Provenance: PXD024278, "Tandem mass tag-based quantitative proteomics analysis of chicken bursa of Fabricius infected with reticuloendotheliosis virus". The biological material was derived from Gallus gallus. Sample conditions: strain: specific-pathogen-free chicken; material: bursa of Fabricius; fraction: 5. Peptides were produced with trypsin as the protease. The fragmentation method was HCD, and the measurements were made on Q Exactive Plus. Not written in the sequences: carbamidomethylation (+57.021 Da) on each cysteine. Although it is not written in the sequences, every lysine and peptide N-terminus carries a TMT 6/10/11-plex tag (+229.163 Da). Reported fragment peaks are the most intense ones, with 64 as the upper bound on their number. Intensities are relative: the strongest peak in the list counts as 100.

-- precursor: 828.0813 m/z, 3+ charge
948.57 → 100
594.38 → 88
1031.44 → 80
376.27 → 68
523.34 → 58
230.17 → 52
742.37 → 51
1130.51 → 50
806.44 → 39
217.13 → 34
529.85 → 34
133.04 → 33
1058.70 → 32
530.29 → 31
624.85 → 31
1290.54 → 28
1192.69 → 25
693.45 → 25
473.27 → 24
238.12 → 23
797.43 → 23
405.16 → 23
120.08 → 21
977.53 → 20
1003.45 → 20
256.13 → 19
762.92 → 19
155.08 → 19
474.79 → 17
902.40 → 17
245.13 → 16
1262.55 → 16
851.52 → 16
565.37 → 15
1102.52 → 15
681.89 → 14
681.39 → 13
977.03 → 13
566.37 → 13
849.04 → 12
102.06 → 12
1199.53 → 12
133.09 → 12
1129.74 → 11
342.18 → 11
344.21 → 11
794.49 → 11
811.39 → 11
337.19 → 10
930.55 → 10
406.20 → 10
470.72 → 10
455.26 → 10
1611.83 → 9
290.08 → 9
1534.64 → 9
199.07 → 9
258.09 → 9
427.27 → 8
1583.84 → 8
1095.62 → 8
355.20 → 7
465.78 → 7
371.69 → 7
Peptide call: GWGPN(deam)CEVCPFPGTVAFK (98%)
Calculated mass: 2481.2227 Da
Precursor error: -0.2 ppm
Intensity explained: 72%
Backbone bonds with an ion: 14 of 17
Source protein: Fibrillin-1 (FBN1, A0A8V0ZDK1)
Protein's organism: Gallus gallus
Neutral mass: 2481.222 Da
Assigned peaks: y7 at 948.57; y3 at 594.38; b7 at 1031.44; y1 at 376.27; y2 at 523.34; tag ion at 230.17; b5 at 742.37; b8 at 1130.51; internal-PF-CO at 217.13; immonium C(cam) at 133.04; b3 at 530.29; b9 at 1290.54; y9 at 1192.69; y4 at 693.45; b2 at 473.27; internal-PGT-H2O at 238.12; internal-CPF at 405.16; immonium F at 120.08; a7 at 1003.45; internal-PGT at 256.13; internal-GP at 155.08; y7++ at 474.79; b6 at 902.40; internal-PF at 245.13; a9 at 1262.55; y6 at 851.52; a8 at 1102.52; immonium E at 102.06; internal-PFP at 342.18; y5 at 794.49; y7-H2O at 930.55; b2-H2O at 455.26; internal-CE at 290.08; b11 at 1534.64; internal-CP at 258.09; internal-PGTV at 355.20; y7-H2O++ at 465.78